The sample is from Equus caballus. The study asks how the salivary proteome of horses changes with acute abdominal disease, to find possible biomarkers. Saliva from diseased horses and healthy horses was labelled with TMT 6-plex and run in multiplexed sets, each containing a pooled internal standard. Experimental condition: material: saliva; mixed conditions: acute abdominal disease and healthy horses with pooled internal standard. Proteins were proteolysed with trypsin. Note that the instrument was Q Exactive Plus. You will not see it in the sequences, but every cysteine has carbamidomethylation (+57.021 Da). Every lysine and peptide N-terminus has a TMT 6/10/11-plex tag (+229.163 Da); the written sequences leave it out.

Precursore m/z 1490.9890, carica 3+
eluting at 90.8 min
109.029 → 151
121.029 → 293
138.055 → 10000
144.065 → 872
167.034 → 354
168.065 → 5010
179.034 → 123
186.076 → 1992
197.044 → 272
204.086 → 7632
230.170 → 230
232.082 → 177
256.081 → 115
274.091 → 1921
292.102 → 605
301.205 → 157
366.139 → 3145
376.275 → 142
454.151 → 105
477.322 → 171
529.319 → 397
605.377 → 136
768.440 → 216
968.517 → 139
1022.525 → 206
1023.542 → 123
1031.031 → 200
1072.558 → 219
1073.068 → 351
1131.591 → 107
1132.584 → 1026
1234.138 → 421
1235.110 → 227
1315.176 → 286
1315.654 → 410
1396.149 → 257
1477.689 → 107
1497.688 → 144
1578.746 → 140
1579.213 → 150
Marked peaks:
- 376.275: y1
- 477.322: y2
- 605.377: y3
- 768.440: y4
- 968.517: y6
- 1131.591: y7
- 301.205: b1
- 529.319: b3
- 138.055: ox HexNAc fragment
- 144.065: ox HexNAc fragment
- 168.065: ox HexNAc-2H2O
- 186.076: ox HexNAc-H2O
- 204.086: ox HexNAc
- 274.091: ox NeuAc-H2O
- 292.102: ox NeuAc
- 366.139: ox HexHexNAc
- 1031.031: Y0²⁺
- 1132.584: Y1²⁺
- 1234.138: Y2²⁺
- 230.170: tag ion
Peptide matches: {"ALDN(+2407.85)SSLYAEYQTK selected as M+2": 0.90}
Molecular formula: C178[13C]8H296N26[15N]2O96; Theoretical neutral mass: 4467.9350 Da; Bonds covered: 8 of 13; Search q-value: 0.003; Stretches of unproven order: L2-D3, N4-L7, A9-E10